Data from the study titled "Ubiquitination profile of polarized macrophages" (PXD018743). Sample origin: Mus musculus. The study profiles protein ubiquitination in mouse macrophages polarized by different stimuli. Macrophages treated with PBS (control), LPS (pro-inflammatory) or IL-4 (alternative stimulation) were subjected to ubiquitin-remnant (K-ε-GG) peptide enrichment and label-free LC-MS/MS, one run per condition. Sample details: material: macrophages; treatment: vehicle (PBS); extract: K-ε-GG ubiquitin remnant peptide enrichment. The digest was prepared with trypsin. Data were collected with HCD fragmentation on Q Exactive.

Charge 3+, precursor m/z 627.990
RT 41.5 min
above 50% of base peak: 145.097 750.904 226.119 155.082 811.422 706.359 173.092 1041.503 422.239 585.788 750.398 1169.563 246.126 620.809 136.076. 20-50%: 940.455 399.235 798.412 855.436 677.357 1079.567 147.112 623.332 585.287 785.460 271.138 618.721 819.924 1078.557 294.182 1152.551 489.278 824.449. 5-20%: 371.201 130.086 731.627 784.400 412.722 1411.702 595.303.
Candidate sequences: {"ATAAGVK(gg)QTESTSFLEK": 0.99}
PTMs: a diglycine remnant of ubiquitin on K7 | Molecular formula: C80H132N22O30 | Explained intensity: 57% | Backbone bonds with an ion: 10 of 16 | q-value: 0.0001 | Organism: Mus musculus | Order not fixed by the main ion series: A1-T2, G5-V6, S11-T12, S13-E16
Assignments:
y1-NH3	130.086
a2	145.097
y1	147.112
b2-H2O	155.082
b2	173.092
b3-H2O	226.119
internal K(gg)Q	371.201
internal GVK(gg)	399.235
b8-NH3++	412.722
y10++	585.287
y5	623.332
y11++	706.359
y13++	784.400
y7	811.422
y14++	819.924
y15++	855.436
y8	940.455
y9	1041.503
y10-NH3	1152.551
y10	1169.563
y11	1411.702